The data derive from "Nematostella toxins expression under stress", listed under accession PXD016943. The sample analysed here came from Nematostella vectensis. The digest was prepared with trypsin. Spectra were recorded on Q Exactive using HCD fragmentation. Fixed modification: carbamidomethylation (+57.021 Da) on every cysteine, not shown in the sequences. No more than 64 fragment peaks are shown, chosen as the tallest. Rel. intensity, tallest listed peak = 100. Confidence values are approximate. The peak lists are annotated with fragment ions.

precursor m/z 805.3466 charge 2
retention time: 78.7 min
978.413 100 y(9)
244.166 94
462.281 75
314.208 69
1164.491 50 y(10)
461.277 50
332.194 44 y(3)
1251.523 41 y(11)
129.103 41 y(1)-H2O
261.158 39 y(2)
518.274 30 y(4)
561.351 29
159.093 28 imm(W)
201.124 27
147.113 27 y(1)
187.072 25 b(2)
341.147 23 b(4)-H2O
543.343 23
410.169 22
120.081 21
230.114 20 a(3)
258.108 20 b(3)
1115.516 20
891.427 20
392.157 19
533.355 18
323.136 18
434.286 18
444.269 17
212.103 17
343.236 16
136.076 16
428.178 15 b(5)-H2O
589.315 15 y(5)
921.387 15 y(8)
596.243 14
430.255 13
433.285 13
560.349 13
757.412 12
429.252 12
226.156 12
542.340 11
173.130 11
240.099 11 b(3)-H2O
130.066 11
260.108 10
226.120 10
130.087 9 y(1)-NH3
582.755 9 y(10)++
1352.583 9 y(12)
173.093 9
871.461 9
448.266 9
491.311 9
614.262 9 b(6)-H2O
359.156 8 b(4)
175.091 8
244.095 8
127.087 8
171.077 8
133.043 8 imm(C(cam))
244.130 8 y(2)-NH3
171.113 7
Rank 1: EGATSWGDGCAWANK
Conf.: very strong
Mods: only the fixed ones
Formula: C68H96N20O24S
Precursor error: +9.9 ppm
Backbone bonds with an ion: 11 of 14
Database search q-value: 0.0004
From protein: Peptidase S1 domain-containing protein (NEMVEDRAFT_v1g124911, A7SNJ9)
Protein positions: 202-216
Species: Nematostella vectensis
Specificity: one end was not made by the enzyme